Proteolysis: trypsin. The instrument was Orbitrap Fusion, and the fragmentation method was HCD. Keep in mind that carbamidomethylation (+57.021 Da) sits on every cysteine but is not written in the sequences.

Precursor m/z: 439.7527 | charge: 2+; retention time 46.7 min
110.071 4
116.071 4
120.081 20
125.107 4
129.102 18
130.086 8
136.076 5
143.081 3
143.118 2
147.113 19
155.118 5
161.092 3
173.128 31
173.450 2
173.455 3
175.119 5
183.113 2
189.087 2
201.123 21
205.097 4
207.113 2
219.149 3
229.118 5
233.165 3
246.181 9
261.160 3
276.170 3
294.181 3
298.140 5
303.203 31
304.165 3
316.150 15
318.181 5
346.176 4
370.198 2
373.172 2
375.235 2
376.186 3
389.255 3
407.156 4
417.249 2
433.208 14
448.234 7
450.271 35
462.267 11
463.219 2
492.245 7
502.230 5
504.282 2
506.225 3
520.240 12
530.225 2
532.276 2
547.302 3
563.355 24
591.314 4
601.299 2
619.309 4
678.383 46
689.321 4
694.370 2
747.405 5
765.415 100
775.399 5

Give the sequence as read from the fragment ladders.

A precursor at m/z 439.7527 with charge 2+ means a neutral mass of 877.491 Da.

y ions in order from the C-terminus, measured from water plus a proton (19.018):
y1 147.113: +128.095 = K
y2 246.181: +99.068 = V
y3 303.203: +57.022 = G
y4 450.271: +147.068 = F
y5 563.355: +113.084 = L/I
y6 678.383: +115.028 = D
y7 765.415: +87.032 = S
Delta (MH+ - last y): 113.08 = L/I

Beginning at a proton (1.007), read the b ions from the N-terminus:
b2 201.123: +200.116 = possibly L/I + S, or T + V (order not shown)
b3 316.150: +115.027 = D

Assigned peptide LSDIFGVK, theoretical mass 877.491 Da. Telling L from I takes more than these masses.

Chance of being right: 99%
Matched peaks: 147.113: y1, 246.181: y2, 303.203: y3, 450.271: y4, 563.355: y5, 678.383: y6, 765.415: y7, 201.123: b2, 316.150: b3, 129.102: y1-H2O, 130.086: y1-NH3, 747.405: y7-H2O, 183.113: b2-H2O, 298.140: b3-H2O, 173.128: a2, 205.097: internal FG, 229.118: internal DI, 233.165: internal IF-CO, 261.160: internal IF, 304.165: internal FGV, 318.181: internal IFG, 376.186: internal DIF, 417.249: internal IFGV, 433.208: internal DIFG, 463.219: internal SDIF, 120.081: immonium F